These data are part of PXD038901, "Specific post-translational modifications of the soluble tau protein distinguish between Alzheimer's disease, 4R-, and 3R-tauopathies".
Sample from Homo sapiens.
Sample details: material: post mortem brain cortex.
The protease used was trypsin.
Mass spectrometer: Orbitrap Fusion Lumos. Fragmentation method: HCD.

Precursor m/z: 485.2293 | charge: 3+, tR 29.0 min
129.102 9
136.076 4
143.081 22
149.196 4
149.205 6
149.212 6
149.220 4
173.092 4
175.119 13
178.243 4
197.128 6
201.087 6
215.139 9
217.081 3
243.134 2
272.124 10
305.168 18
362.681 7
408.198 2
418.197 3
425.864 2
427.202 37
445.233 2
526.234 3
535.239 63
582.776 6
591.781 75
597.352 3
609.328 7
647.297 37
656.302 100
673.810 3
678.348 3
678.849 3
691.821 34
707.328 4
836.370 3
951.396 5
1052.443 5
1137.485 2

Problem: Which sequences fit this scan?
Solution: {"AAELTDEDFMRR": "near certain, 99%"}

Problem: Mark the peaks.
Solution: {"y10++": 656.302, "y9++": 591.781, "y8++": 535.239, "y6++": 427.202, "y10-H2O++": 647.297, "y11++": 691.821, "b2+": 143.081, "y4++": 305.168, "y1+": 175.119, "b3+": 272.124, "int. LT": 215.139, "y5++": 362.681, "y4+": 609.328, "y9-H2O++": 582.776, "int. AE": 201.087, "int. LT-H2O": 197.128, "y8-NH3+": 1052.443, "y7-NH3+": 951.396, "int. AE-CO": 173.092, "y5-NH3+": 707.328, "int. TD": 217.081, "y6-NH3+": 836.370, "y6-H2O++": 418.197, "y8-H2O++": 526.234, "y3-NH3+": 445.233, "int. EL": 243.134}

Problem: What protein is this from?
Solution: Protein bassoon (BSN, Q9UPA5), residues 834 to 845.

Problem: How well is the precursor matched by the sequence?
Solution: We calculate m/z 485.2295, so the error is -0.5 ppm.

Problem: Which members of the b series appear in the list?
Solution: b2 and b3.

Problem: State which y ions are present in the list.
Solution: y1, y4, y5, y6, y8, y9, y10 and y11.